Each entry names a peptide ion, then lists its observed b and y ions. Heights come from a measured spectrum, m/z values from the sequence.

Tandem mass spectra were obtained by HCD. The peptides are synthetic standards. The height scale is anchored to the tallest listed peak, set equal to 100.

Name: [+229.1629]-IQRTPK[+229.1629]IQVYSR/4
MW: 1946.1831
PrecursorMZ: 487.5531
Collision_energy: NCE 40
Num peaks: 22
175.119 52 y1
262.151 9 y2
314.211 27 b3^2
343.254 31 b1
364.734 6 b4^2
394.929 12 b6^3
425.214 31 y3
432.624 7 b7^3
471.313 23 b2
475.310 36 b8^3
508.333 9 b9^3
524.283 34 y4
535.653 12 y11^3
561.845 20 y7^2
562.687 15 b10^3
591.698 50 b11^3
610.372 100 y8^2
652.341 40 y5
660.896 27 y9^2
712.461 13 b8^2
765.425 20 y6
825.514 6 b5

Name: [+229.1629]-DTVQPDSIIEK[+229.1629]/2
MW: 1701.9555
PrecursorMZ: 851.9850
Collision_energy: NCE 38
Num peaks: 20
345.197 85 b1
376.276 89 y1
446.245 100 b2
505.318 60 y2
545.313 88 b3
618.402 46 y3
673.372 100 b4
731.486 8 y4
770.425 1 b5
818.518 36 y5
885.452 24 b6
933.545 6 y6
972.484 13 b7
1030.598 52 y7
1085.568 9 b8
1158.657 6 y8
1198.652 5 b9
1257.725 3 y9
1327.694 3 b10
1358.773 4 y10

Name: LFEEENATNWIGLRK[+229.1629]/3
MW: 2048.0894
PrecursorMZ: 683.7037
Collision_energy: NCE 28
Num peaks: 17
261.160 53 b2
266.692 1 y2^2
351.745 17 y4^2
376.276 10 y1
390.202 15 b3
408.287 7 y5^2
501.327 10 y6^2
519.245 6 b4
558.348 22 y7^2
608.872 64 y8^2
644.390 50 y9^2
701.412 84 y10^2
762.330 1 b6
765.933 67 y11^2
830.454 71 y12^2
894.976 100 y13^2
968.510 10 y14^2

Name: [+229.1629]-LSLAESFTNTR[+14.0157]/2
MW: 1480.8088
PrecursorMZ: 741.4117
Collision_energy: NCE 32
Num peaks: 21
189.135 50 y1
290.182 8 y2
343.254 100 b1
404.225 4 y3
430.286 58 b2
470.230 2 y8^2
505.273 7 y4
543.370 39 b3
614.407 37 b4
652.341 11 y5
739.373 48 y6
743.450 59 b5
830.482 34 b6
868.416 24 y7
939.453 45 y8
977.551 18 b7
1052.537 23 y9
1078.598 18 b8
1139.569 82 y10
1192.641 14 b9
1293.689 13 b10

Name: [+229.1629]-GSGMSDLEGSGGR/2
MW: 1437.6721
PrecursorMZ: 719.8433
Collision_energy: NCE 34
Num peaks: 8
175.119 33 y1
287.192 17 b1
433.215 83 y5
562.286 17 b4
675.342 100 y7
764.345 100 b6
877.429 17 b7
1006.471 17 b8

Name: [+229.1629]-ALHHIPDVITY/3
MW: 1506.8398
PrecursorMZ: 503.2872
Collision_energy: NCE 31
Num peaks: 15
182.081 63 y1
283.129 54 y2
301.207 2 b1
344.708 100 b4^2
401.250 100 b5^2
414.291 9 b2
449.777 3 b6^2
507.290 68 b7^2
551.350 59 b3
556.824 72 b8^2
613.366 20 b9^2
688.409 61 b4
801.493 91 b5
1013.573 2 b7
1112.641 1 b8

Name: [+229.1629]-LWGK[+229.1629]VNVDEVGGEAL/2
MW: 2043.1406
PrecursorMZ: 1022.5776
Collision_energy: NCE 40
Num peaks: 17
132.102 7 y1
203.139 7 y2
343.254 46 b1
529.334 15 b2
586.355 8 b3
628.400 13 b7^2
685.913 100 b8^2
750.435 36 b9^2
799.969 5 b10^2
828.480 6 b11^2
856.990 5 b12^2
921.512 2 b13^2
943.613 9 b4
1042.681 4 b5
1156.724 5 b6
1255.793 1 b7
1370.820 5 b8

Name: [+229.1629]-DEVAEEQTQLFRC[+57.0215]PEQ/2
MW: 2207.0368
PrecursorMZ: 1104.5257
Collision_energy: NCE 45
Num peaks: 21
147.076 10 y1
276.119 4 y2
345.197 79 b1
373.172 17 y3
474.240 100 b2
533.202 7 y4
573.308 48 b3
644.345 35 b4
689.304 3 y5
773.388 32 b5
836.372 3 y6
838.428 2 b12^2
902.430 20 b6
1030.489 10 b7
1031.491 3 b15^2
1077.515 3 y8
1131.537 4 b8
1178.562 2 y9
1259.595 2 b9
1306.621 2 y10
1635.743 3 y13

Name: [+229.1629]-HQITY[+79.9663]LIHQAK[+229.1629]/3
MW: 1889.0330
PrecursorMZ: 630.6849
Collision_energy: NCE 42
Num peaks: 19
248.147 11 b2^2
304.690 10 b3^2
355.213 20 b4^2
356.719 33 y4^2
367.229 35 b1
376.276 88 y1
447.313 100 y2
476.728 43 b5^2
495.288 46 b2
533.270 9 b6^2
575.371 84 y3
608.372 34 b3
709.419 19 b4
712.430 40 y4
825.514 6 y5
938.598 2 y6
952.449 19 b5
1065.533 18 b6
1178.617 8 b7

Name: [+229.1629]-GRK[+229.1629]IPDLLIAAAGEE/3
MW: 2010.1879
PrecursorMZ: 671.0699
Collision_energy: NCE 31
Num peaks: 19
148.060 78 y1
277.103 13 y2
334.124 20 y3
400.779 1 b3^2
405.162 16 y4
457.321 5 b4^2
476.199 6 y5
547.236 5 y6
563.361 73 b6^2
619.903 9 b7^2
676.445 43 b8^2
732.987 50 b9^2
768.505 79 b10^2
804.024 100 b11^2
839.543 64 b12^2
868.053 60 b13^2
886.488 1 y9
913.635 1 b4
932.575 30 b14^2

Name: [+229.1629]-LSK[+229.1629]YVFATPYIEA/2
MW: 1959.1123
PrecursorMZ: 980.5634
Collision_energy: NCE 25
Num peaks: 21
219.098 4 y2
332.182 8 y3
343.254 4 b1
495.245 2 y4
592.298 60 y5
598.876 11 b6^2
634.394 21 b7^2
684.918 100 b8^2
693.345 12 y6
764.383 1 y7
787.544 3 b3
814.976 87 b10^2
871.518 87 b11^2
911.451 3 y8
936.040 75 b12^2
950.608 5 b4
1049.676 12 b5
1196.744 8 b6
1267.781 13 b7
1368.829 42 b8
1628.945 2 b10

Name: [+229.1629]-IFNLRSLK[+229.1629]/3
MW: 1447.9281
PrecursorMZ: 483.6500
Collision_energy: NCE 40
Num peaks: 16
343.254 63 b1
366.750 4 y4^2
376.276 81 y1
423.292 12 y5^2
437.279 23 b5^2
480.314 6 y6^2
480.795 9 b6^2
489.360 37 y2
490.323 49 b2
537.337 6 b7^2
553.848 29 y7^2
576.392 100 y3
604.366 87 b3
717.450 28 b4
732.493 3 y4
1106.688 3 y7